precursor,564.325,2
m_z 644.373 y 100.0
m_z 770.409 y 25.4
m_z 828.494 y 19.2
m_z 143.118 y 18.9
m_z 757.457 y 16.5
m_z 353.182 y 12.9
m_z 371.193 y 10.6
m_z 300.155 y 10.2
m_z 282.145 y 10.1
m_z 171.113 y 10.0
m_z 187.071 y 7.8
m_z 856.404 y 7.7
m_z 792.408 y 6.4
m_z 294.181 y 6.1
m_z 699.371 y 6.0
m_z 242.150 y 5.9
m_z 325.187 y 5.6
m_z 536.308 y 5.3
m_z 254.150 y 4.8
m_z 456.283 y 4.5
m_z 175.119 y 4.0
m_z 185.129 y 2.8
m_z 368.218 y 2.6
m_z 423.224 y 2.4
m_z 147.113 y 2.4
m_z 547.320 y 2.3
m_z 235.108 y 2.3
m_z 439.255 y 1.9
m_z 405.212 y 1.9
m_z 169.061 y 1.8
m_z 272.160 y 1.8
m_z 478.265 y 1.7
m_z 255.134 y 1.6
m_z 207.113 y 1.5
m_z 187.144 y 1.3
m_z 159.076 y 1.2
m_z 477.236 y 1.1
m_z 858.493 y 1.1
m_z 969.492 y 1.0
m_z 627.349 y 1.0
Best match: EGLALPSTLAR
Confidence in the match: 99%
Modifications: none; Protein match: Replication factor C subunit 3 (Rfc3, Q8R323); Species: Mus musculus; Measured neutral mass: 1126.635 Da; Order taken from the database: E1-G2, S7-A10
Explained peaks: internal GL-CO = 143.118, a2 = 159.076, b2-H2O = 169.061, internal GL = 171.113, y1 = 175.119, internal LA = 185.129, b2 = 187.071, internal GLA = 242.150, a3 = 272.160, b3-H2O = 282.145, b3 = 300.155, b4-H2O = 353.182, b4 = 371.193, y5 = 547.320, y6-NH3 = 627.349, y6 = 644.373, y7 = 757.457, y8 = 828.494

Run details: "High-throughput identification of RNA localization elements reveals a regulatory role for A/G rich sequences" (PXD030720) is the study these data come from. Source organism: Mus musculus. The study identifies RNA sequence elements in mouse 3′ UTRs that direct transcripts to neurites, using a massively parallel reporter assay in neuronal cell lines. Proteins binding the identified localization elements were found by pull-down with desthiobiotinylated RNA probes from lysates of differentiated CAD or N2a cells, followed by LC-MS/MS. Recorded for this sample: material: RNA pull-down eluate from differentiated neuronal cell lysate; extract: desthiobiotinylated RNA affinity purification. The proteins were cleaved with trypsin. The peptides were measured on Q Exactive HF. Fragment m/z values are singly charged equivalents where a charge could be assigned, and as recorded otherwise.